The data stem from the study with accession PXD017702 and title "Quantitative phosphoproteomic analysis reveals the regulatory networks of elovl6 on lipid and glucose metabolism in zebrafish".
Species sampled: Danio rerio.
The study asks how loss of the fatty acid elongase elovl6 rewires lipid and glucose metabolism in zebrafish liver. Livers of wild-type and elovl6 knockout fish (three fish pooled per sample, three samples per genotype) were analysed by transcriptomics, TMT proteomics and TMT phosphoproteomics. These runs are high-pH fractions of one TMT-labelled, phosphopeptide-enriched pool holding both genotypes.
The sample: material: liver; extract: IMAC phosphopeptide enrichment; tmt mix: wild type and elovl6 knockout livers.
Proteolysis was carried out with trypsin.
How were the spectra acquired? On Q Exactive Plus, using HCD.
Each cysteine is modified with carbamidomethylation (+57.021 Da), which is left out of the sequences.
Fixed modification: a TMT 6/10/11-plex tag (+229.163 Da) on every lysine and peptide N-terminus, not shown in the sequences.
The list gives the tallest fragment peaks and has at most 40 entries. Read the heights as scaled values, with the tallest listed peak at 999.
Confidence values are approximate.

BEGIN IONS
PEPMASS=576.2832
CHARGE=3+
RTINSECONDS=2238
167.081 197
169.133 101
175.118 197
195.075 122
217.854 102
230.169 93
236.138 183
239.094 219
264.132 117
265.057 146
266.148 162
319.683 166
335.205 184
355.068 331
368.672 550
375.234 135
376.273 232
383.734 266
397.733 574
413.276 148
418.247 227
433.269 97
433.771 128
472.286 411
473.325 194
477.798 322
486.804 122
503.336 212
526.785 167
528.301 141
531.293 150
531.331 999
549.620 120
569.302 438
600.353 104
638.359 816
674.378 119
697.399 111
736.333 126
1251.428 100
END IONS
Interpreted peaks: 175.12 (y1); 375.23 (y3); 472.29 (y4); 736.33 (y6); 368.67 (y6++); 418.25 (b2); 531.33 (b3); 638.36 (y6-H3PO4); 319.68 (y6-H3PO4++); 697.40 (b5-H3PO4); 503.34 (a3); 265.06 (internal PS[+79.9663]); 230.17 (whole tag)
Assignment: TSIPS[+79.9663]PVPS[+79.9663]PSLR (confidence 0.99)
Modifications: phosphorylation on S5 and phosphorylation on S9; Molecular formula: C67[13C]4H122N17[15N]O27P2; Calculated monoisotopic mass: 1725.8307 Da; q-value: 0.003; Protein match: Ankyrin repeat and sterile alpha motif domain-containing protein 1B (anks1b, A5PMU4); Species: Danio rerio; Neutral mass: 1725.828 Da; Order taken from the database: T1-S2, P4-V7, P8-S9, S11-L12